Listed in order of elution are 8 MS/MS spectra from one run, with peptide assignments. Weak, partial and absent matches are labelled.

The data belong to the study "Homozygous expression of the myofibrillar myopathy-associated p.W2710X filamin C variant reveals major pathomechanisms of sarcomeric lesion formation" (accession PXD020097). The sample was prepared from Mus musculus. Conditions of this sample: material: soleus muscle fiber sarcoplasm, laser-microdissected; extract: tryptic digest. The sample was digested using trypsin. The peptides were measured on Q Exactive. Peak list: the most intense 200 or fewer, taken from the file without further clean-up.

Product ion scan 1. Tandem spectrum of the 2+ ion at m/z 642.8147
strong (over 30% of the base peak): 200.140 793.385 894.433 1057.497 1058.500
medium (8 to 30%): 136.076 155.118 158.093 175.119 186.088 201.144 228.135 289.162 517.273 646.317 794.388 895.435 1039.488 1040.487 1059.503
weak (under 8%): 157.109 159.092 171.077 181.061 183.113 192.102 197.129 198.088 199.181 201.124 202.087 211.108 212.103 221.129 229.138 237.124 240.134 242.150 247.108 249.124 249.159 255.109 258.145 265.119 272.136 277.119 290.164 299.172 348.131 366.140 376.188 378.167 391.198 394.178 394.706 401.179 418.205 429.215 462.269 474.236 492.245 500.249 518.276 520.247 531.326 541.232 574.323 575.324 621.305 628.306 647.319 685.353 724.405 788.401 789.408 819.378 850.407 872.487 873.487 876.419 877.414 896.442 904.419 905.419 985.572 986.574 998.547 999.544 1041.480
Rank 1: [Carbamidomethyl]-GLYTFEVENR 70%
Peak labels: 175.119 y1+ | 289.162 y2+ | 418.205 y3+ | 517.273 y4+ | 646.317 y5+ | 793.385 y6+ | 894.433 y7+ | 1057.497 y8+ | 228.135 b2+ | 391.198 b3+ | 492.245 b4+ | 157.109 y1-H2O+ | 158.093 y1-NH3+ | 272.136 y2-NH3+ | 401.179 y3-NH3+ | 500.249 y4-NH3+ | 628.306 y5-H2O+ | 876.419 y7-H2O+ | 877.414 y7-NH3+ | 1039.488 y8-H2O+ | 520.247 y8-H2O++ | 474.236 b4-H2O+ | 621.305 b5-H2O+ | 200.140 a2+ | 221.129 internal TF-CO | 237.124 internal YT-CO | 247.108 internal YT-H2O | 249.124 internal TF | 265.119 internal YT | 277.119 internal FE | 376.188 internal FEV | 378.167 internal TFE | 541.232 internal YTFE | 136.076 imm. Y | 201.144 a2+ isotope | 229.138 b2+ isotope | 290.164 y2+ isotope | 518.276 y4+ isotope | 647.319 y5+ isotope | 794.388 y6+ isotope | 895.435 y7+ isotope | 896.442 y7+ 2nd isotope | 1040.487 y8-H2O+ isotope | 1058.500 y8+ isotope | 1059.503 y8+ 2nd isotope

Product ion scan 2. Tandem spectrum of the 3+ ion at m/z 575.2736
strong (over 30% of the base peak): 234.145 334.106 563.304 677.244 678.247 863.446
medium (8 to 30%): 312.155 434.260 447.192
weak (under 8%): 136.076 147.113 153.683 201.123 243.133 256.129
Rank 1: [Carbamidomethyl]-M[Oxidation]EIDDLASNVETVSK 70%
Peak labels: 147.113 y1+ | 234.145 y2+ | 434.260 y4+ | 563.304 y5+ | 863.446 y8+ | 334.106 b2+ | 447.192 b3+ | 677.244 b5+ | 201.123 internal TV | 243.133 internal EI | 678.247 b5+ isotope

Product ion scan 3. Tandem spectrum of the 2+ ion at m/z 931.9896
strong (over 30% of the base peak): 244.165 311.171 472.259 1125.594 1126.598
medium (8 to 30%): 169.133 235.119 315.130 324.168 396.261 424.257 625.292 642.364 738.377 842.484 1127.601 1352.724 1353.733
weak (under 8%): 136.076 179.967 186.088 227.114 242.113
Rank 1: [Carbamidomethyl]-AGEPVNIPADVTGLPMPK 70%
Peak labels: 244.165 y2+ | 472.259 y4+ | 642.364 y6+ | 842.484 y8+ | 1125.594 y11+ | 1352.724 y13+ | 186.088 b2+ | 315.130 b3+ | 625.292 b6+ | 738.377 b7+ | 311.171 internal PVN | 424.257 internal PVNI | 1126.598 y11+ isotope | 1127.601 y11+ 2nd isotope | 1353.733 y13+ isotope

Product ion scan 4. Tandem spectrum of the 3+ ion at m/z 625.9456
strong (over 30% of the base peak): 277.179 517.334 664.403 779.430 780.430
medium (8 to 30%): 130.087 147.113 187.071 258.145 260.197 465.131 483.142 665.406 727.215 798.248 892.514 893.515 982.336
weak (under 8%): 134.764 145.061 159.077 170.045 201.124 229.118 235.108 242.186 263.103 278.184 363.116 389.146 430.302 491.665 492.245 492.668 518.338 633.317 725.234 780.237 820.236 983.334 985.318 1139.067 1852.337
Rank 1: SGEGQEDAGELDFSGLLK plus an aluminium ion in place of three protons (+23.958 Da), site not determined 90%
Peak labels: 147.113 y1+ | 260.197 y2+ | 430.302 y4+ | 517.334 y5+ | 664.403 y6+ | 779.430 y7+ | 892.514 y8+ | 145.061 b2+ | 483.142 b5+ | 727.215 b7+ | 798.248 b8+ | 130.087 y1-NH3+ | 242.186 y2-H2O+ | 465.131 b5-H2O+ | 780.237 b8-H2O+ | 159.077 internal DA-CO | 187.071 internal DA | 201.124 internal LD-CO | 229.118 internal LD | 235.108 internal FS | 258.145 internal SGL | 263.103 internal DF | 518.338 y5+ isotope | 665.406 y6+ isotope | 780.430 y7+ isotope | 893.515 y8+ isotope

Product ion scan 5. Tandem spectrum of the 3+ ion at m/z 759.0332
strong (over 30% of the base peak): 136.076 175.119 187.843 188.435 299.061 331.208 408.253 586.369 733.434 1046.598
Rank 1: VVNDYGEDSSYAELFVK[Formyl]GVR 40%
Peak labels: 175.119 y1+ | 331.208 y3+ | 586.369 y5+ | 733.434 y6+ | 1046.598 y9+ | 136.076 imm. Y

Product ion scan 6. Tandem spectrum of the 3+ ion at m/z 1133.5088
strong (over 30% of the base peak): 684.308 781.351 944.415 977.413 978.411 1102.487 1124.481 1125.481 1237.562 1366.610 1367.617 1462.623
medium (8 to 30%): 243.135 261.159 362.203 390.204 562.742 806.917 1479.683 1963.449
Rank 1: FSFH[Carbamidomethyl]DNTAFLEISQLEGTDSGTYTC[Carbamidomethyl]SATNK 15%; or [Carbamidomethyl]-FSFHDNTAFLEISQLEGTDSGTYTC[Carbamidomethyl]SATNK 15%
These differ only in where the modification sits.
Peak labels (top candidate): 261.159 y2+ | 362.203 y3+ | 781.351 y7+ | 944.415 y8+ | 1102.487 y10+ | 1462.623 y14+ | 977.413 b8+ | 1124.481 b9+ | 562.742 b9++ | 1237.562 b10+ | 1366.610 b11+ | 1479.683 b12+ | 243.135 internal LE | 390.204 internal FLE | 978.411 b8+ isotope | 1125.481 b9+ isotope | 1367.617 b11+ isotope

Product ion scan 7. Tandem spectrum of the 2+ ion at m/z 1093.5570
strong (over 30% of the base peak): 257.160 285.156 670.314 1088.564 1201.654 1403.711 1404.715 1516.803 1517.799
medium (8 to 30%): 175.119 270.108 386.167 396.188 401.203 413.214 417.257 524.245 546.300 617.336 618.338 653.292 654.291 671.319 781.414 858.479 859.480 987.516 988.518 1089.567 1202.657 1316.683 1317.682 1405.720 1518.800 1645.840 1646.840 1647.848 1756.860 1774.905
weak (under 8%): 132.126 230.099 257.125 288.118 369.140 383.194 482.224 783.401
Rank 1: [Carbamidomethyl]-NLQQEISDLTEQIAEGGKR 55%
Peak labels: 175.119 y1+ | 417.257 y4+ | 546.300 y5+ | 617.336 y6+ | 858.479 y8+ | 987.516 y9+ | 1088.564 y10+ | 1201.654 y11+ | 1316.683 y12+ | 1403.711 y13+ | 1516.803 y14+ | 1645.840 y15+ | 285.156 b2+ | 413.214 b3+ | 670.314 b5+ | 783.401 b6+ | 1756.860 y16-NH3+ | 396.188 b3-NH3+ | 524.245 b4-NH3+ | 653.292 b5-NH3+ | 257.160 a2+ | 257.125 internal QQ | 386.167 internal QQE | 618.338 y6+ isotope | 671.319 b5+ isotope | 859.480 y8+ isotope | 988.518 y9+ isotope | 1089.567 y10+ isotope | 1202.657 y11+ isotope | 1317.682 y12+ isotope | 1404.715 y13+ isotope | 1405.720 y13+ 2nd isotope | 1517.799 y14+ isotope | 1518.800 y14+ 2nd isotope | 1646.840 y15+ isotope | 1647.848 y15+ 2nd isotope

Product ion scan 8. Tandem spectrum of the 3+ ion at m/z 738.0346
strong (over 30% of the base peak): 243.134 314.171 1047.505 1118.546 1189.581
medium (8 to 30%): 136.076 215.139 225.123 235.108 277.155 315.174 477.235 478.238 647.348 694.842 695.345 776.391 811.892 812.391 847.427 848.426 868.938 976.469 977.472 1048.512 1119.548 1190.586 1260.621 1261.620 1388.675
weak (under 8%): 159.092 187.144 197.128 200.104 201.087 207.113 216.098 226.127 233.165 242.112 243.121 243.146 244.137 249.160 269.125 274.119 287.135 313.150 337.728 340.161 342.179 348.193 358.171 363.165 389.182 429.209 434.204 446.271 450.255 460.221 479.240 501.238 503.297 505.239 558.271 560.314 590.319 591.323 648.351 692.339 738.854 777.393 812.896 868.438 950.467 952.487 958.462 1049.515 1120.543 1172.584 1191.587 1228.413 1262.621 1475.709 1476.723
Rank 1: [Formyl]-TLAYLFSGAAAAAEAESGGGGGKK 90%
Peak labels: 446.271 y5+ | 503.297 y6+ | 560.314 y7+ | 647.348 y8+ | 776.391 y9+ | 847.427 y10+ | 976.469 y11+ | 1047.505 y12+ | 1118.546 y13+ | 1189.581 y14+ | 1260.621 y15+ | 1388.675 y17+ | 694.842 y17++ | 1475.709 y18+ | 811.892 y19++ | 868.438 y20++ | 243.134 b2+ | 314.171 b3+ | 477.235 b4+ | 590.319 b5+ | 958.462 y11-H2O+ | 225.123 b2-H2O+ | 215.139 a2+ | 200.104 internal GAA | 201.087 internal AE | 207.113 internal AY-CO | 216.098 internal SGA | 235.108 internal AY | 243.146 internal GGK | 249.160 internal YL-CO | 277.155 internal YL | 287.135 internal SGAA | 348.193 internal LAY | 363.165 internal FSGA | 136.076 imm. Y | 226.127 b2-H2O+ isotope | 244.137 b2+ isotope | 315.174 b3+ isotope | 478.238 b4+ isotope | 479.240 b4+ 2nd isotope | 648.351 y8+ isotope | 695.345 y17++ isotope | 777.393 y9+ isotope | 812.391 y19++ isotope | 812.896 y19++ 2nd isotope | 848.426 y10+ isotope | 977.472 y11+ isotope | 1048.512 y12+ isotope | 1049.515 y12+ 2nd isotope | 1119.548 y13+ isotope | 1120.543 y13+ 2nd isotope | 1190.586 y14+ isotope | 1191.587 y14+ 2nd isotope | 1261.620 y15+ isotope | 1262.621 y15+ 2nd isotope | 1476.723 y18+ isotope